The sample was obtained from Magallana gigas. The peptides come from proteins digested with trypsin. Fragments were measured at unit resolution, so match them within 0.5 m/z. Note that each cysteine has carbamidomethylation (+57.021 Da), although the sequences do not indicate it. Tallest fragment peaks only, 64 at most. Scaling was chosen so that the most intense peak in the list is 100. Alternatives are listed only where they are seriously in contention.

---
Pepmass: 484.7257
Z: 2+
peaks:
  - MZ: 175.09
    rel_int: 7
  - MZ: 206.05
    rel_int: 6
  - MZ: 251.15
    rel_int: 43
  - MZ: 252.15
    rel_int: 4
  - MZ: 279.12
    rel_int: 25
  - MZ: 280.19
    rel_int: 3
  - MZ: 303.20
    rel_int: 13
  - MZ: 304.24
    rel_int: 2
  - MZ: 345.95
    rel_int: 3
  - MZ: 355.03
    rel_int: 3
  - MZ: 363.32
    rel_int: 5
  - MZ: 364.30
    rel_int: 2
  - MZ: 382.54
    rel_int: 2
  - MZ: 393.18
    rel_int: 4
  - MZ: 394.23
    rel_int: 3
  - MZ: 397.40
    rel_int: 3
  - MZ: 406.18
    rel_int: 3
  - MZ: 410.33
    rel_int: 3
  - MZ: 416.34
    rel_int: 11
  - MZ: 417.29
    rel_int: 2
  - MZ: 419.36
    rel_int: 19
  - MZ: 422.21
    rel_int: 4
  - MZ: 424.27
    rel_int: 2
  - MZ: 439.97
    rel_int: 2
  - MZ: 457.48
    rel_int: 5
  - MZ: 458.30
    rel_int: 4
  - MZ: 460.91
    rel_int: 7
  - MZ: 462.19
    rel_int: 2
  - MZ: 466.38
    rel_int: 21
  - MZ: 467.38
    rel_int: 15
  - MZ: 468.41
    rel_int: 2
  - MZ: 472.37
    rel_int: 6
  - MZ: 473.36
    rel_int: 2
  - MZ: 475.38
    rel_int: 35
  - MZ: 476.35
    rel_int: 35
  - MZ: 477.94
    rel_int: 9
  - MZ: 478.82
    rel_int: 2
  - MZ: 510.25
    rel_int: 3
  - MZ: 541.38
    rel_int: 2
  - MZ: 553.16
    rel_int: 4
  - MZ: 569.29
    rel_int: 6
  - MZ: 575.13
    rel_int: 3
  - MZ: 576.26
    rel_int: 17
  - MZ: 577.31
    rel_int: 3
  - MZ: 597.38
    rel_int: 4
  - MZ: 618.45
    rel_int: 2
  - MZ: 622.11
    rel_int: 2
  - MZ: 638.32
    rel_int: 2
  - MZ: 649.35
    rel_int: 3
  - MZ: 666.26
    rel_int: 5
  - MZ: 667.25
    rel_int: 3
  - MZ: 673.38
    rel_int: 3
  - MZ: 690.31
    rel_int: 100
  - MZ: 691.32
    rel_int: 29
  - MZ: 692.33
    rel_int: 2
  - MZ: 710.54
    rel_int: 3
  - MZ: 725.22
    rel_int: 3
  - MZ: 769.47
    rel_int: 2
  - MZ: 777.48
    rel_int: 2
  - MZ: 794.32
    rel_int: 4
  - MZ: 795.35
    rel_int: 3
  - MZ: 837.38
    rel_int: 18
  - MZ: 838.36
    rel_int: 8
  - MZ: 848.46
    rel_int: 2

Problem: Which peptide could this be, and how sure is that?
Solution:
* MFNCIQR [very strong, 99%]

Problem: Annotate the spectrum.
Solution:
- y1, 175.09
- a2, 251.15
- b2, 279.12
- y2, 303.20
- b3, 393.18
- y3, 416.34
- y3 iso1, 417.29
- y6 2+, 419.36
- p-H2O 2+, 475.38
- b4, 553.16
- y4, 576.26
- y4 iso1, 577.31
- b5, 666.26
- b5 iso1, 667.25
- y5-NH3, 673.38
- y5, 690.31
- y5 iso1, 691.32
- b6, 794.32
- y6, 837.38
- y6 iso1, 838.36